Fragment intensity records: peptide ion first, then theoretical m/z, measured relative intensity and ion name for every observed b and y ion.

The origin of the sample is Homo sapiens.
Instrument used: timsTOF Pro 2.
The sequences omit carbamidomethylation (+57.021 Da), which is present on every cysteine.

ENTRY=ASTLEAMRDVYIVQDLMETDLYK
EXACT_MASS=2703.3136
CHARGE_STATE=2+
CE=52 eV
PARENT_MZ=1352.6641
[975.456,100] <b9>
[1354.656,85] <y11>
[1350.672,64] <b12>
[639.335,26] <y5>
[1074.525,21] <b10>

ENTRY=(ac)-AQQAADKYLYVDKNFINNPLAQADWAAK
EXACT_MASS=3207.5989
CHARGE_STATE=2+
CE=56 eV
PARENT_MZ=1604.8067
[441.209,100] <b4>
[1070.563,100] <y10>
[512.246,85] <b5>
[918.432,23] <b8>
[1408.674,23] <b12>
[370.172,21] <b3>

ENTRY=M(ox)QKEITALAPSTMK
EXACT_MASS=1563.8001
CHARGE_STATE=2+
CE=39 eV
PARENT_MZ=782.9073
[563.286,100] <y5>
[747.371,51] <b6>
[646.323,45] <b5>
[818.444,42] <y8>
[931.492,42] <b8>
[919.492,41] <y9>
[404.196,38] <b3>
[533.239,34] <b4>
[634.323,34] <y6>
[1186.614,22] <b11>
[1002.529,20] <b9>
[1161.618,19] <y11>
[1289.713,18] <y12>
[1032.576,12] <y10>
[466.233,11] <y4>
[1418.702,11] <b13>
[1099.582,10] <b10>
[276.101,9] <b2>
[747.407,9] <y7>

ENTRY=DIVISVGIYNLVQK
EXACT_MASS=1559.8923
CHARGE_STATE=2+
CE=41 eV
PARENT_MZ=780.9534
[328.187,100] <b3>
[1120.636,62] <y10>
[229.118,61] <b2>
[1233.720,53] <y11>
[764.430,35] <y6>
[374.240,32] <y3>
[934.536,32] <y8>
[601.367,27] <y5>
[487.324,26] <y4>
[528.303,26] <b5>
[1033.604,23] <y9>
[960.540,21] <b9>
[877.514,20] <y7>
[275.171,15] <y2>
[684.393,14] <b7>
[441.271,11] <b4>
[1332.789,6] <y12>

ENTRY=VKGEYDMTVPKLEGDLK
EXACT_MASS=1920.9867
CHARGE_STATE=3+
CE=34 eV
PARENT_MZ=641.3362
[462.710,100] <b8++>
[260.197,84] <y2>
[1023.482,74] <b9>
[412.186,56] <b7++>
[681.360,46] <b12++>
[1099.636,46] <y10>
[450.263,42] <y8++>
[911.966,38] <y16++>
[899.520,34] <y8>
[924.413,31] <b8>
[692.325,30] <b6>
[432.245,28] <y4>
[847.919,25] <y15++>
[1345.703,24] <y12>
[577.298,22] <b5>
[802.467,21] <y7>
[674.372,19] <y6>
[414.235,11] <b4>
[561.288,11] <y5>
[831.906,9] <b15++>
[998.588,9] <y9>

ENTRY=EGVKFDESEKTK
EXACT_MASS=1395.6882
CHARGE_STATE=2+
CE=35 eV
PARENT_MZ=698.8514
[983.468,100] <y8>
[721.373,58] <y6>
[1111.563,58] <y9>
[376.255,45] <y3>
[561.303,44] <b5>
[836.400,43] <y7>
[676.330,41] <b6>
[286.140,41] <b3>
[592.330,38] <y5>
[505.298,33] <y4>
[1149.542,29] <b10>
[1021.447,26] <b9>
[248.160,18] <y2>
[414.235,17] <b4>
[892.405,16] <b8>
[805.373,12] <b7>
[1250.590,6] <b11>
[1267.653,5] <y11>

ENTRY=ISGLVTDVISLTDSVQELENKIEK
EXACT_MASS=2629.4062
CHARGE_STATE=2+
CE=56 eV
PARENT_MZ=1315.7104
[1314.715,100] <b13>
[1316.706,80] <y11>
[1002.547,74] <y8>
[785.440,47] <b8>
[686.372,40] <b7>
[258.145,34] <b3>
[1130.605,34] <y9>
[1431.733,19] <y12>
[1645.864,16] <y14>
[873.504,14] <y7>

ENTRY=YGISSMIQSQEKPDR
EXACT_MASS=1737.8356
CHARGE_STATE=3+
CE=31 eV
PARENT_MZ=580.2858
[550.788,100] <y9++>
[290.146,71] <y2>
[859.427,62] <y7>
[387.199,55] <y3>
[644.336,42] <y5>
[616.309,36] <y10++>
[759.883,31] <y13++>
[987.485,31] <y8>
[421.208,30] <b4>
[659.825,27] <y11++>
[703.341,22] <y12++>
[515.294,18] <y4>
[494.246,17] <y8++>
[334.176,16] <b3>
[1231.610,16] <y10>
[772.395,14] <y6>
[1318.642,14] <y11>
[258.150,7] <y4++>
[1100.569,7] <y9>
[430.217,7] <y7++>